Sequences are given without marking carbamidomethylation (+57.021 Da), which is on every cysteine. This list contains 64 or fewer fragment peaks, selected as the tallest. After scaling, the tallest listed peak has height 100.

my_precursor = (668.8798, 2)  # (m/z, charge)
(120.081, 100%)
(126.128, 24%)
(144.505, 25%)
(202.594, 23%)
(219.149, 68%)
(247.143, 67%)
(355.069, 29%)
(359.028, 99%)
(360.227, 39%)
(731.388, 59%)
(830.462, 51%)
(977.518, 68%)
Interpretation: FVLFVVGEGIEK (confidence 90%)
Modified residues: none
Molecular formula: C65H101N13O17
Bonds covered: 4 of 11
From protein: Elongation factor Ts (tsf, A0A424W821)
Fragment annotation: 120.081 is immonium F, 219.149 is a2, 247.143 is b2, 360.227 is b3, 731.388 is y7, 830.462 is y8, 977.518 is y9

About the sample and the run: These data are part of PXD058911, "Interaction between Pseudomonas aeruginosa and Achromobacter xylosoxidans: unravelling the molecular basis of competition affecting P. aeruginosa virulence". Species listed for the study: Pseudomonas aeruginosa and Achromobacter xylosoxidans. Protein cleavage by trypsin. Acquired on Q Exactive HF.